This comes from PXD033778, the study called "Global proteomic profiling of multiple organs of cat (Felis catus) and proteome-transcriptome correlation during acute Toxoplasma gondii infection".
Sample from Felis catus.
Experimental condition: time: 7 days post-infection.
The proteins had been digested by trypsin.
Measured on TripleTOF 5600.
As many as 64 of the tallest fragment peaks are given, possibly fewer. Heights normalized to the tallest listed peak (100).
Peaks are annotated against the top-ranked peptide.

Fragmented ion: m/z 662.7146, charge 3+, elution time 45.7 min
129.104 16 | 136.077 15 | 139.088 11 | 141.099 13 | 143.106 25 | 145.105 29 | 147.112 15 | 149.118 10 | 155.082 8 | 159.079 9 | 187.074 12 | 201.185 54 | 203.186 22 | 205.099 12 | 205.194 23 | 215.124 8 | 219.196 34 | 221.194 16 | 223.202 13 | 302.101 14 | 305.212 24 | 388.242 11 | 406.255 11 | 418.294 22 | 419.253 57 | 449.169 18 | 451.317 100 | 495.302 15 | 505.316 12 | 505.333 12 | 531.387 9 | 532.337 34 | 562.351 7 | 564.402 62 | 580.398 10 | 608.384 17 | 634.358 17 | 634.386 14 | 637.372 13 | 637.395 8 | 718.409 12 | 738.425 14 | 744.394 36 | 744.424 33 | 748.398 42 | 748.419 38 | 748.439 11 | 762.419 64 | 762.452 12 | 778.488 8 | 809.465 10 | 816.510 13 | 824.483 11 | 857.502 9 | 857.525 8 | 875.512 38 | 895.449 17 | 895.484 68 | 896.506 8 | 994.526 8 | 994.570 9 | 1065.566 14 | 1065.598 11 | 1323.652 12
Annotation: y1 (451.317); y2 (564.402); y4 (778.488); b1 (419.253); b2 (532.337); b4 (762.419); b5 (875.512); b9 (1323.652); b4-H2O (744.424); b5-H2O (857.502); tag ion (305.212)
Possible peptides: {"(+304.21)-NLETIFGEDVLK(+304.21)": "99%"}
PTMs: an iTRAQ 8-plex tag on the N-terminus and an iTRAQ 8-plex tag on K12; Monoisotopic mass: 1985.1295 Da; Matched intensity: 33%; Residues the ladder does not order: E3-T4, F6-E8